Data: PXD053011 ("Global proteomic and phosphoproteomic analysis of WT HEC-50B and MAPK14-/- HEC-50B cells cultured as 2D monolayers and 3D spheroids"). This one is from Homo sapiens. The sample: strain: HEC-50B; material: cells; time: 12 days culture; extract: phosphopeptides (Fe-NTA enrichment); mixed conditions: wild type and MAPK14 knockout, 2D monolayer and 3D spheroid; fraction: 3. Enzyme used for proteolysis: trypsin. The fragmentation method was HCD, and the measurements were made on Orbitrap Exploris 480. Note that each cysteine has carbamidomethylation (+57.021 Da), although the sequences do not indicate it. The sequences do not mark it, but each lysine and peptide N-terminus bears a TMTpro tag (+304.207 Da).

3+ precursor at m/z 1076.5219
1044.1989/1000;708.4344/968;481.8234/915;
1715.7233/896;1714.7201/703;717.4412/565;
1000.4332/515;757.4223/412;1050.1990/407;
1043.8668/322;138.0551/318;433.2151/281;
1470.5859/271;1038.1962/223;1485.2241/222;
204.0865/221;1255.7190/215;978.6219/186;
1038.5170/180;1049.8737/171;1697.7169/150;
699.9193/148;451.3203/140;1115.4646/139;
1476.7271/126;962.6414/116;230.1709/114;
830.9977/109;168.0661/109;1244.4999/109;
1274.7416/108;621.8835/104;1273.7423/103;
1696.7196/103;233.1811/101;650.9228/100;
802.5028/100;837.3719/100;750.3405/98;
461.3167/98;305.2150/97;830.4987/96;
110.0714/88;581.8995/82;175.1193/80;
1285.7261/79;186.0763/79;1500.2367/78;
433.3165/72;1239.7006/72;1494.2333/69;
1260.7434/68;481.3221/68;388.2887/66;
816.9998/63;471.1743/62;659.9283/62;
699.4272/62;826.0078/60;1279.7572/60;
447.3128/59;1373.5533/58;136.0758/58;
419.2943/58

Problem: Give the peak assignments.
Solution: y1 +R 175.1193 | y5 433.2151 | y8 +STE 750.3405 | y9 +S 837.3719 | y10 +Y 1000.4332 | y11 +D 1115.4646 | y12 +E 1244.4999 | y13 +E 1373.5533 | y14 +P 1470.5859 | y16 +PF 1714.7201 | b1 +R 461.3167 | b2^2 +K 447.3128 | b6^2 699.9193 | b7^2 +D 757.4223 | y16-H2O 1696.7196 | b3-H3PO4 962.6414 | b3-H3PO4^2 481.8234 | b6-H3PO4^2 650.9228 | b7-H3PO4^2 708.4344 | b9-H3PO4^2 830.4987 | a1 433.3165 | parent-H3PO4^3 1043.8668 | int(PEED) 471.1743 | imm. Y 136.0758 | intact tag 305.2150 | b9-H3PO4^2 13C 830.9977 | parent-H3PO4^3 13C 1044.1989 | y16-H2O 13C 1697.7169 | y16 13C 1715.7233

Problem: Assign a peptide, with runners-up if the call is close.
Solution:
  RKS(+79.97)PLQDPFPEEDYSSTEGSGGR: 0.99